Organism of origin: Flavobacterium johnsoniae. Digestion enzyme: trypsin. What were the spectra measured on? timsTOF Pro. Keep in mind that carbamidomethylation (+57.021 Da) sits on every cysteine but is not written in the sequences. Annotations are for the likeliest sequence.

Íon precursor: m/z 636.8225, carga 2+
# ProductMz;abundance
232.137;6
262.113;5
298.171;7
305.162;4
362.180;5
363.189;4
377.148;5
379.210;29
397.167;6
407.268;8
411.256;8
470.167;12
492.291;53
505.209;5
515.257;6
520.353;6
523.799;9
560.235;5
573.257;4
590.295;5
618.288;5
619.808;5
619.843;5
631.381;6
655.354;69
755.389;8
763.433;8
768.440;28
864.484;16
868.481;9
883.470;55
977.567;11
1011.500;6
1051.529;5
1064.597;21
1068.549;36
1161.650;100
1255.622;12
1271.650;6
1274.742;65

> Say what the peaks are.
655.35 -> y5, 883.47 -> y7, 492.29 -> y4, 1068.55 -> y9, 379.21 -> y3, 768.44 -> y6, 232.14 -> y2, 1051.53 -> y9-NH3, 505.21 -> b5, 618.29 -> b6, 590.30 -> a6, 362.18 -> y3-NH3

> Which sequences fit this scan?
GFGQDLYLFGR
Probability: 99%

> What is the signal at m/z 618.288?
The peak at m/z 618.288 belongs to b6, i.e. the first 6 residues (GFGQDL), charge 1+.

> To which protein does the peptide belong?
Molybdate transport system ATP-binding protein (SAMN05444388_10432, A0A1M5M387), residues 235 to 245.

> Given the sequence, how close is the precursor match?
The theoretical m/z is 636.8222, which gives an error of +0.5 ppm.

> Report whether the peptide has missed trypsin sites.
No missed cleavages.